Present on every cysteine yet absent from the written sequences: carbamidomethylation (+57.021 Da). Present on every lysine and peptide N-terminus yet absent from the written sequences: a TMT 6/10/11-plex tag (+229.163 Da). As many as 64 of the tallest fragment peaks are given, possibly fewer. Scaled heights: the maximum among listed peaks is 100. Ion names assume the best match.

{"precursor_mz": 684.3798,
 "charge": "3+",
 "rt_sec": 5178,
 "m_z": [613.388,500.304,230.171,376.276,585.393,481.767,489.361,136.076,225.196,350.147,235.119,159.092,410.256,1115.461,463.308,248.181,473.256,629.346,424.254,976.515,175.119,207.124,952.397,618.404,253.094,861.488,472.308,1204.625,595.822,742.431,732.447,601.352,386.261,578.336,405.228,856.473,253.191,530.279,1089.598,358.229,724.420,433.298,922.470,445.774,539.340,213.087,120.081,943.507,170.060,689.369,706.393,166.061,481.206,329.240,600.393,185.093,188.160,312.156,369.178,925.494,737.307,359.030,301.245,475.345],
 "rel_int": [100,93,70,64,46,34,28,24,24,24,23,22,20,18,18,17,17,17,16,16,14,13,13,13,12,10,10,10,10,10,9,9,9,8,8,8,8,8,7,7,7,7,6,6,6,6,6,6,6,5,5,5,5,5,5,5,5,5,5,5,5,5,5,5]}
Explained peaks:
- y1 +K, 376.276
- y2 +L, 489.361
- y3 +E, 618.404
- y4 +N, 732.447
- y5 +E, 861.488
- y6 +D, 976.515
- y7 +I, 1089.598
- y8 +D, 1204.625
- b1 +V, 329.240
- b2 +G, 386.261
- b3 +N, 500.304
- b4 +L, 613.388
- b6^2+ +PH, 424.254
- b7^2+ +D, 481.767
- b9^2+ +ID, 595.822
- y3-18, 600.393
- b7-17^2+, 473.256
- a1, 301.245
- a3, 472.308
- a4, 585.393
- internal-PH-28, 207.124
- internal-PH, 235.119
- internal-HD, 253.094
- internal-PHD, 350.147
- internal-HDID, 481.206
- tag ion, 230.171
Proposed sequence: VGNLPHDIDENELK, 0.99
Molecular formula: C84[13C]8H149N21[15N]2O29
Monoisotopic mass: 2050.1101 Da
Share of listed intensity explained: 64%
Bonds covered: 12 of 13
Protein: Ras GTPase-activating protein-binding protein 2 (G3bp2, P97379)
Neutral mass: 2050.118 Da
Residues whose order the peaks leave open: P5-H6

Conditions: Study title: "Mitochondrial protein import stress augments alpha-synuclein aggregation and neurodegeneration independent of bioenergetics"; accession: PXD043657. The sample originates from Mus musculus. The protease here was trypsin. Instrument | Orbitrap Fusion Lumos.